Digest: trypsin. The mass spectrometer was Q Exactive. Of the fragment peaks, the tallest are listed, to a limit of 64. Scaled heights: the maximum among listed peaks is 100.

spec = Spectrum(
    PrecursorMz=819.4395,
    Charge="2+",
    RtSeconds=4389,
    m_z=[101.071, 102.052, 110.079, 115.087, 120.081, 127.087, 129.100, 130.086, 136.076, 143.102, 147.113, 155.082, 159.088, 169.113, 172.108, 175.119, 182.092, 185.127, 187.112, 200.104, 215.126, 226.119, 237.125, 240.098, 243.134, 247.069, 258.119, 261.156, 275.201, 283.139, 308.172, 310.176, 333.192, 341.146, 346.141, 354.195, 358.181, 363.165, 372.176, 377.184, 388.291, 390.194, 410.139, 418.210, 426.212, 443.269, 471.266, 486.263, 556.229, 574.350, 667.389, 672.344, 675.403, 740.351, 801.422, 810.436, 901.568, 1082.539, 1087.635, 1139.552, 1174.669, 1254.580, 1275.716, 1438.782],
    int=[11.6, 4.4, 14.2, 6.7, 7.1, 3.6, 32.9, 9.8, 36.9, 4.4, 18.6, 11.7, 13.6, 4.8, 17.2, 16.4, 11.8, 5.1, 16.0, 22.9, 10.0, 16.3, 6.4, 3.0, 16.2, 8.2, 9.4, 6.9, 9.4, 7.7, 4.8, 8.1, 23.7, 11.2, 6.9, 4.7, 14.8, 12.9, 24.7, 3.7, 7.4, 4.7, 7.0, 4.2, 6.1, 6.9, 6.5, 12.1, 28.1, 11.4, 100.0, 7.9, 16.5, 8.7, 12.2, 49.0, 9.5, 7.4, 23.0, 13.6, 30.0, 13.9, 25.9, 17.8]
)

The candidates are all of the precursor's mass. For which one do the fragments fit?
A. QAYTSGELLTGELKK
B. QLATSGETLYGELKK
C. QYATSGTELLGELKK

Choice A (QAYTSGELLTGELKK).

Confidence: high
Matched peaks: a1 101.071, y1-NH3 130.086, imm(Y) 136.076, y1 147.113, a2 172.108, b2-H2O 182.092, b2 200.104, b3-NH3 346.141, b3 363.165, y3 388.291, y5 574.350, y6 675.403, prec-H2O++ 810.436, y8 901.568, y10 1087.635, y11 1174.669, y12 1275.716, y13 1438.782